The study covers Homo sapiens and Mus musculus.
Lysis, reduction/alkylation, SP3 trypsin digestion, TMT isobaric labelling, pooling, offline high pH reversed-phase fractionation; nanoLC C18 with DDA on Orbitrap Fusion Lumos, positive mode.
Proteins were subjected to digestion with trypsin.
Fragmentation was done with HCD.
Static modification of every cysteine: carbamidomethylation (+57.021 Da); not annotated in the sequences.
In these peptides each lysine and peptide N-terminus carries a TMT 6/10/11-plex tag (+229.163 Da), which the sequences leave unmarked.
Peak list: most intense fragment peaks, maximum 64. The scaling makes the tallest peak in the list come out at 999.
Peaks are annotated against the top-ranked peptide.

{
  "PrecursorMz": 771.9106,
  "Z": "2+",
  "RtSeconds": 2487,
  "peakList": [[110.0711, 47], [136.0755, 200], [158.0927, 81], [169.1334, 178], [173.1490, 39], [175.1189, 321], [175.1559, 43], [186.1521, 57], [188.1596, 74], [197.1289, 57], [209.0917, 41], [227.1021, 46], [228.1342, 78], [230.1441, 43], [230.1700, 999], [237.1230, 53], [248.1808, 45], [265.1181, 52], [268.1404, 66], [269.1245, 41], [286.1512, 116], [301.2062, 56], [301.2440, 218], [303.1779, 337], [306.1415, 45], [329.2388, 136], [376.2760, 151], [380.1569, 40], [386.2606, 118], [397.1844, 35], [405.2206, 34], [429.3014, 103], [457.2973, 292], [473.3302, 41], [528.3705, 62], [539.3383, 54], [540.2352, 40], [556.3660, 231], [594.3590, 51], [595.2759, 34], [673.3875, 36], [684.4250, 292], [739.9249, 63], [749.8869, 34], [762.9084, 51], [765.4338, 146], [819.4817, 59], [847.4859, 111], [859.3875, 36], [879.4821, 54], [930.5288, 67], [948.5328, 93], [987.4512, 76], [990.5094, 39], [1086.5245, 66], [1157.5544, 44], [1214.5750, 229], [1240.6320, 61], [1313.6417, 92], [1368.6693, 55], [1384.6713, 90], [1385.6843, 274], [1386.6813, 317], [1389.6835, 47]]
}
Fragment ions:
m/z 175.1189: y1
m/z 303.1779: y2
m/z 595.2759: y4
m/z 859.3875: y6
m/z 987.4512: y7
m/z 1086.5245: y8
m/z 1157.5544: y9
m/z 1214.5750: y10
m/z 329.2388: b1
m/z 386.2606: b2
m/z 457.2973: b3
m/z 556.3660: b4
m/z 684.4250: b5
m/z 847.4859: b6
m/z 948.5328: b7
m/z 1240.6320: b9
m/z 158.0927: y1-NH3
m/z 286.1512: y2-NH3
m/z 930.5288: b7-H2O
m/z 301.2440: a1
m/z 429.3014: a3
m/z 528.3705: a4
m/z 762.9084: precursor-H2O(2+)
m/z 228.1342: int. VQ
m/z 237.1230: int. YT-CO
m/z 265.1181: int. YT
m/z 136.0755: immonium Y
m/z 230.1700: whole tag
Likeliest peptide: VGAVQYTYEQR
Match confidence: confident
Precursor error: +1.7 ppm
Explained intensity: 63%
Organism: Mus musculus
Precursor neutral mass: 1541.807 Da
Residues the ladder does not order: Y8-E9